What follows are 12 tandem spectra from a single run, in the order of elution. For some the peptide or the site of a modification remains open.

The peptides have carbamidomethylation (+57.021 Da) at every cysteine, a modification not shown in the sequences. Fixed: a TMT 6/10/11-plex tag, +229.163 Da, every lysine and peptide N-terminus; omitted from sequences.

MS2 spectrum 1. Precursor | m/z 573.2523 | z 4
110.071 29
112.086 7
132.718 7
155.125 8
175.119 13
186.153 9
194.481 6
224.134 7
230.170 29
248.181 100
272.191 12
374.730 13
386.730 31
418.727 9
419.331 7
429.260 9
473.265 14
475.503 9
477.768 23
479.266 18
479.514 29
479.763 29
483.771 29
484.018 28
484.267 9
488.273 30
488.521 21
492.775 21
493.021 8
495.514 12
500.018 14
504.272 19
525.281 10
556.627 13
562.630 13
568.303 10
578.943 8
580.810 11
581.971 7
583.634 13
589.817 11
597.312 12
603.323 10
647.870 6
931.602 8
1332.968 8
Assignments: nothing assigned
Match: unidentified
Measured neutral mass: 2288.980 Da

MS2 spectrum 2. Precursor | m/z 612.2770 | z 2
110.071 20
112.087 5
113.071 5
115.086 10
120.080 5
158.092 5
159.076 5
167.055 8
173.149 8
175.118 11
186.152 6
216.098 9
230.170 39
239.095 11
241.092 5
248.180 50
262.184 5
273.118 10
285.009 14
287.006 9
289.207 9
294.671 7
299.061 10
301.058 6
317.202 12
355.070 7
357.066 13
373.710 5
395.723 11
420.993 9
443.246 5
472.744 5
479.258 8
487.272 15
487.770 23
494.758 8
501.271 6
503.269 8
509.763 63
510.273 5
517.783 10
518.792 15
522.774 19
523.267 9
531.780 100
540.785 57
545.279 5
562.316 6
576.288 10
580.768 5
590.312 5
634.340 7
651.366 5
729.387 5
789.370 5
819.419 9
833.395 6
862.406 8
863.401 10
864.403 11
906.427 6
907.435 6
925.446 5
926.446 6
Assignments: nothing assigned
Match: unknown
Measured neutral mass: 1222.539 Da

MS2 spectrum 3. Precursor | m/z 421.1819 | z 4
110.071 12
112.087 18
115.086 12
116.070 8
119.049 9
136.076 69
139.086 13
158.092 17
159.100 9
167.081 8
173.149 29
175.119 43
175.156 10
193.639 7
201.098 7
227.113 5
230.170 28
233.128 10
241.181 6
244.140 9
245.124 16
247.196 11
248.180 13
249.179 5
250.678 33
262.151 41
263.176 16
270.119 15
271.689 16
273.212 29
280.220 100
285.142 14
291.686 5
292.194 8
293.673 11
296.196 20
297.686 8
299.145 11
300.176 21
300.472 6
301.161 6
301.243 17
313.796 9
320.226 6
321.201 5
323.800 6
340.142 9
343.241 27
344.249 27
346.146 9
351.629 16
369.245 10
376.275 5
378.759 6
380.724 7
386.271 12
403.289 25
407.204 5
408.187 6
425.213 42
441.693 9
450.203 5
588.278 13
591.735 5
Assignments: nothing assigned
Match: no peptide assigned
Measured neutral mass: 1680.698 Da

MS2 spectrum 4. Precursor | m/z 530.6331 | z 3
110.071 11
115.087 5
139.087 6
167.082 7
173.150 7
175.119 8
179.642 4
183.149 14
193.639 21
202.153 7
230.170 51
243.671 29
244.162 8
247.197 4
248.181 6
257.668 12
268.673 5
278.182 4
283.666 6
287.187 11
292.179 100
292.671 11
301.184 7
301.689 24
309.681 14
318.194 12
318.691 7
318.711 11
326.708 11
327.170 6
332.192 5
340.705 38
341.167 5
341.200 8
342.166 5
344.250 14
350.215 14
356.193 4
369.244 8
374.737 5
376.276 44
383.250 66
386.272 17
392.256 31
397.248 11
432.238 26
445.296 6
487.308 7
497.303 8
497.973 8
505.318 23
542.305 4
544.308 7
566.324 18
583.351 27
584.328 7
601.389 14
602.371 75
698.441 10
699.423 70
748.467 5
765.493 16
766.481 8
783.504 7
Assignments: nothing assigned
Match: no peptide assigned
Measured neutral mass: 1588.877 Da

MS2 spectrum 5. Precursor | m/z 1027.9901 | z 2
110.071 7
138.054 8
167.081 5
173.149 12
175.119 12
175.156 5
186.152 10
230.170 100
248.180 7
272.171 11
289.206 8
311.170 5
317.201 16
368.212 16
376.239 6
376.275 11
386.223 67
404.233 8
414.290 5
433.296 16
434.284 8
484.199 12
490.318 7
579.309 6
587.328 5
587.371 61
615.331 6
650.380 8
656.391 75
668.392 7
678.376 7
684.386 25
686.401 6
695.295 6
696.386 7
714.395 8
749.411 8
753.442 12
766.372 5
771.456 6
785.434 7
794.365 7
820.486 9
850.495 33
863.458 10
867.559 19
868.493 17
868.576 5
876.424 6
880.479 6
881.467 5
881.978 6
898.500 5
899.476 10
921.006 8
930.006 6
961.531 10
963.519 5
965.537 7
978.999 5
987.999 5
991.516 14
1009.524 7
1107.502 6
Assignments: {"376.275": "y1 +K", "433.296": "y2 +G", "490.318": "y3 +G", "587.371": "y4 +P", "317.201": "b1 +S", "484.199": "b2 +S[+79.9663]", "695.295": "b4 +PN", "794.365": "b5 +V", "1107.502": "b8 +ANQ", "656.391": "y5-98", "753.442": "y6-98", "850.495": "y7-98", "386.223": "b2-98", "696.386": "b5-98", "881.467": "b7-98", "1009.524": "b8-98", "289.206": "a1", "766.372": "a5", "978.999": "precursor-98^2+", "311.170": "PNV internal", "230.170": "intact tag"}
Match: SS[+79.9663]PNVANQPPS[+79.9663]PGGK (firm)
Monoisotopic mass: 2053.9641 Da | Cleavages seen: 9 of 14 | Measured neutral mass: 2053.966 Da | Order not fixed by the main ion series: P3-N4, A6-Q8, P9-S11

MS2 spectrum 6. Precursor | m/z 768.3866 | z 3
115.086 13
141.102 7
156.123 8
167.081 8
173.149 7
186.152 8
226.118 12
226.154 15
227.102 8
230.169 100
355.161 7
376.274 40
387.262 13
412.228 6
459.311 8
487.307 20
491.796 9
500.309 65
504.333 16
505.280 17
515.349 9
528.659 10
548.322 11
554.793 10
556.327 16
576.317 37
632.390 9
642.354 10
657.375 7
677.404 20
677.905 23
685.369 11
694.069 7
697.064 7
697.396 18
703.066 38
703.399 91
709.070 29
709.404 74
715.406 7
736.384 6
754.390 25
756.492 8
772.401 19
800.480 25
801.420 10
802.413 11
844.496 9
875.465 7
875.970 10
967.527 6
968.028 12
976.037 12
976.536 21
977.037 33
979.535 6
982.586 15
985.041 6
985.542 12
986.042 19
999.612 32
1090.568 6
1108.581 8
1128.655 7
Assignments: nothing assigned
Match: unidentified
Measured neutral mass: 2302.138 Da

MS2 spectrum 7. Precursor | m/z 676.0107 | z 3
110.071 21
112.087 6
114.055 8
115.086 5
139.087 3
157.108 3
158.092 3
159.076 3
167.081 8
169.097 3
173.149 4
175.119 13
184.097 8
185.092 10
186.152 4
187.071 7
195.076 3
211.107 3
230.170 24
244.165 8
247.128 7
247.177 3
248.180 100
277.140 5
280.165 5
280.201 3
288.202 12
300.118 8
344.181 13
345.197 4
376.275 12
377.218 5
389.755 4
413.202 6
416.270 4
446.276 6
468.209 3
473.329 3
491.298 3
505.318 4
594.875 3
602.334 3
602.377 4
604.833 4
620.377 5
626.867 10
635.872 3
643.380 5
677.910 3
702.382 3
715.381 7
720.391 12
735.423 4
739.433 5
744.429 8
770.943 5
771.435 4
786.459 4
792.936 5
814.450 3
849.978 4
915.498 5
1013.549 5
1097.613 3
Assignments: nothing assigned
Match: not identified
Measured neutral mass: 2025.010 Da

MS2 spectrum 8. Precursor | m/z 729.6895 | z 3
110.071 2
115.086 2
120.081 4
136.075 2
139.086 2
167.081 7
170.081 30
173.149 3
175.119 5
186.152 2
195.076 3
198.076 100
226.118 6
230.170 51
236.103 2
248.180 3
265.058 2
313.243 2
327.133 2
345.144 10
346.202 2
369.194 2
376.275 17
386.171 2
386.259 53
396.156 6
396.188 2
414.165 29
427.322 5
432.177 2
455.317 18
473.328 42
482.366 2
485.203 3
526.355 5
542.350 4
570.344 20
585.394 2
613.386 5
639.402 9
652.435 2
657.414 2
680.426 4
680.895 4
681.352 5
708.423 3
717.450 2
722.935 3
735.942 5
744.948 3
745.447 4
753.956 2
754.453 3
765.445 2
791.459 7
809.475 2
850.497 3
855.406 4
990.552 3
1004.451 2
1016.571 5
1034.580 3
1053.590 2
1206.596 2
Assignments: nothing assigned
Match: not identified
Measured neutral mass: 2186.047 Da

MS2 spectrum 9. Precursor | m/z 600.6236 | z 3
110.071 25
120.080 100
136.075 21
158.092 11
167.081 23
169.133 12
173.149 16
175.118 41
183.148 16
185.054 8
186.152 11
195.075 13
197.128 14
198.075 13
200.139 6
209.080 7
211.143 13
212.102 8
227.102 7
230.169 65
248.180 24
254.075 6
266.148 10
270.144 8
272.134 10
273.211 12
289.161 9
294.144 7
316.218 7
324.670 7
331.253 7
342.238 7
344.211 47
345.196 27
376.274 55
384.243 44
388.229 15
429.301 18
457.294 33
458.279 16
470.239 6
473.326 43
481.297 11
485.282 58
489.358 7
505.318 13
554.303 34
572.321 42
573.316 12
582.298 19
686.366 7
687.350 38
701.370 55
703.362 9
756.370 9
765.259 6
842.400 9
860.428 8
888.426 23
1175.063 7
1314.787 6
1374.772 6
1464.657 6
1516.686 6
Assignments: nothing assigned
Match: none found
Measured neutral mass: 1798.849 Da

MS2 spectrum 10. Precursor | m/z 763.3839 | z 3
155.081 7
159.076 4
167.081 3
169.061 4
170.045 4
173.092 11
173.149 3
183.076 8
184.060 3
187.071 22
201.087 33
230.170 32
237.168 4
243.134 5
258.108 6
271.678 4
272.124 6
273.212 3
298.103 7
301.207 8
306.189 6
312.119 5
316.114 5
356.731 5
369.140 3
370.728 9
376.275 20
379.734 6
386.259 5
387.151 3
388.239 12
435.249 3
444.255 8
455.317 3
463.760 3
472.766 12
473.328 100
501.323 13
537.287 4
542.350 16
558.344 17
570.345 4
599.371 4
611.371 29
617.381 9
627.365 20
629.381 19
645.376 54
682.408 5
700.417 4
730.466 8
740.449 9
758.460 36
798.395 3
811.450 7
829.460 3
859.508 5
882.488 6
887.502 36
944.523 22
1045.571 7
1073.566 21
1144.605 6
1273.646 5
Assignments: nothing assigned
Match: none found
Measured neutral mass: 2287.130 Da

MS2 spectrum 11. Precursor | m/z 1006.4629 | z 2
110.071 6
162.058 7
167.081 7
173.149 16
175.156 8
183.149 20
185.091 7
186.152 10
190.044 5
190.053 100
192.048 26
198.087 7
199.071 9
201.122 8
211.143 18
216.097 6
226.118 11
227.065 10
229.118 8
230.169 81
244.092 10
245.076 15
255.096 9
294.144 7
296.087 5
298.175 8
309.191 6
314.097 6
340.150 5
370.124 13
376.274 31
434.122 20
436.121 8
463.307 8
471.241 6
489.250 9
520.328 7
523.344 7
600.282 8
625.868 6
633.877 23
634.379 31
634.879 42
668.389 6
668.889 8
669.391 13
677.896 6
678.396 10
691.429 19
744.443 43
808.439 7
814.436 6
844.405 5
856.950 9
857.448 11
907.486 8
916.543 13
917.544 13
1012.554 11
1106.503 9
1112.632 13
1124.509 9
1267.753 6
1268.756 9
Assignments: {"376.274": "y1 +K", "463.307": "y2 +S", "808.439": "y5 +PTM[+15.9949]", "744.443": "y5-64", "471.241": "b3-98", "600.282": "b4-98", "844.405": "b6-98", "1106.503": "b8-98", "230.169": "intact tag"}
Match: S[+79.9663]GDEMIFDPTM[+15.9949]SK (good)
Monoisotopic mass: 2010.9085 Da | Cleavages seen: 3 of 12 | Measured neutral mass: 2010.911 Da | Order not fixed by the main ion series: S1-D8, P9-M11

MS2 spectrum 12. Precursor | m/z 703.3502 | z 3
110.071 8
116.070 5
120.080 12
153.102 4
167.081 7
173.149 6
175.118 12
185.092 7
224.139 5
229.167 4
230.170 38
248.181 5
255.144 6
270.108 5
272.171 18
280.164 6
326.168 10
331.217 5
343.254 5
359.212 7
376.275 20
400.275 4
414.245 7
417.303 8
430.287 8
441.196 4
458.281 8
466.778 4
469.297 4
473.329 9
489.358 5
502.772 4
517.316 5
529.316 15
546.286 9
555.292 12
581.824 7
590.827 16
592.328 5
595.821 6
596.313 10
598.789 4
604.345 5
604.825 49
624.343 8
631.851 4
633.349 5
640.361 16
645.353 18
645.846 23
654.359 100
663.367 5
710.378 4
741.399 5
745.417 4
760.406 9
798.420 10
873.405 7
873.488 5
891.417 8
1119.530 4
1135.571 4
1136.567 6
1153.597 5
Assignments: nothing assigned
Match: no confident match
Measured neutral mass: 2107.029 Da

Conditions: Sampled organism(s): Homo sapiens. Recorded for this sample: strain: HuCCT1; material: biliary tract cancer cells; extract: IMAC phosphopeptide enrichment. Digestion protease: trypsin. The mass spectrometer used for acquisition was Q Exactive.